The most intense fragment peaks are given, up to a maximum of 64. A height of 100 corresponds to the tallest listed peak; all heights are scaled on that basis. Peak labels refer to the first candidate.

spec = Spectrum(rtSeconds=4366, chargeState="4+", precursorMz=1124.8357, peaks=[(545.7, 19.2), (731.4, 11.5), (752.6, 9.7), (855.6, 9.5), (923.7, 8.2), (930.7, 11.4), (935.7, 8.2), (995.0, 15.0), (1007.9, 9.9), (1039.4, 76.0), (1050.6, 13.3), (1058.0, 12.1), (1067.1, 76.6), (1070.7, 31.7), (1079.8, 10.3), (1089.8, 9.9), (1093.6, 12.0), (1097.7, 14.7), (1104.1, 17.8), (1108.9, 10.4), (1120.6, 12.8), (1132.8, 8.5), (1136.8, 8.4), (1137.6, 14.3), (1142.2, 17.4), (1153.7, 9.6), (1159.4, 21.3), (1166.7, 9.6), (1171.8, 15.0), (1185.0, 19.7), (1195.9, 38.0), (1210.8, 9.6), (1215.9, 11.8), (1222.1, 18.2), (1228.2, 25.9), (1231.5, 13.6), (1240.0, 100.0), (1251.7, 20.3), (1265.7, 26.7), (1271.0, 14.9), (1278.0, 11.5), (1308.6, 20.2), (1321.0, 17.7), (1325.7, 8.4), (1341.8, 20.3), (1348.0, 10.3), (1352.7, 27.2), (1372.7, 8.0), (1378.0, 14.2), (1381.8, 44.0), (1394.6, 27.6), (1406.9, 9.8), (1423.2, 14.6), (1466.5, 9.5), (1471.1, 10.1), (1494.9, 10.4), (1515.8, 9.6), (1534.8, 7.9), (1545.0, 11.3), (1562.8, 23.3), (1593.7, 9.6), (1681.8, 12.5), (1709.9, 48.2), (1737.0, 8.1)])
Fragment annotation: 855.6 = b14^2, 1067.1 = y19^2, 1070.7 = y9, 1108.9 = y20-18^2, 1120.6 = parent-18^4, 1153.7 = y10-18, 1171.8 = y10, 1240.0 = y22^2, 1251.7 = b10, 1352.7 = b11, 1381.8 = y12, 1394.6 = y25^2, 1494.9 = y13, 1534.8 = a13, 1562.8 = b13, 1709.9 = b14, 1737.0 = y15
ID: TMMYIPRNEDTPLFPVLPFTPPSDIELPLTPEQQALKEK (good)
PTMs: none
Chemical formula: C206H323N47O61S2
Mass error: +1.7 ppm
Bond coverage: 11 of 38

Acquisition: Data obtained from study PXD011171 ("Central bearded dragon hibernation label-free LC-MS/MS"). Sample source (organism): Pogona vitticeps. Proteolysis: trypsin. Instrument for these spectra: Orbitrap Fusion Lumos. MS2 resolution: low (0.5 m/z tolerance).